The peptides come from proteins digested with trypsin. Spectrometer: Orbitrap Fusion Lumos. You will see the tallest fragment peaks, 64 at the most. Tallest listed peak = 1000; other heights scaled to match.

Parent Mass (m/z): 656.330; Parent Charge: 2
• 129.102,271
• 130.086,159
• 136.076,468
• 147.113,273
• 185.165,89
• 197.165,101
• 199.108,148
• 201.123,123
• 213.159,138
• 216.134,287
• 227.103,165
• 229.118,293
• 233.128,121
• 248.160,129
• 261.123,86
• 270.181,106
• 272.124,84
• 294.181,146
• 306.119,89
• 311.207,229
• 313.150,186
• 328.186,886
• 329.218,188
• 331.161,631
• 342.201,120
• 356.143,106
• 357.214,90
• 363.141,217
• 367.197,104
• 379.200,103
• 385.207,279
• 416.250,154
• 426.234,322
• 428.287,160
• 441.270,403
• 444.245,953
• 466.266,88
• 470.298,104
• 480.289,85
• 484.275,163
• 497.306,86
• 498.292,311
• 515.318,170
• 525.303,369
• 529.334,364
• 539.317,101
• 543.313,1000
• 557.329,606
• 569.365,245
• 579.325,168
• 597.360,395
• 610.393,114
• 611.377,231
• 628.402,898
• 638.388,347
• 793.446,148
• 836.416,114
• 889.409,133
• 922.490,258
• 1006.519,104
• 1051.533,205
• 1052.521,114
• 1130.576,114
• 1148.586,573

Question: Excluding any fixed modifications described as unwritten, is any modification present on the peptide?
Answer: The answer is no.

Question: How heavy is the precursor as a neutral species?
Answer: With 1.00728 as the proton mass, (m/z − 1.00728) × 2 = 1310.645 Da.

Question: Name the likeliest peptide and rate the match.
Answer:
1. YPEETLSLMTK (99%)

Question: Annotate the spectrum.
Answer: 147.113 y1, 248.160 y2, 379.200 y3, 793.446 y7, 922.490 y8, 1051.533 y9, 1148.586 y10, 261.123 b2, 129.102 y1-H2O, 130.086 y1-NH3, 1130.576 y10-H2O, 233.128 a2, 136.076 Imm-Y

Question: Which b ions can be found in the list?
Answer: b2.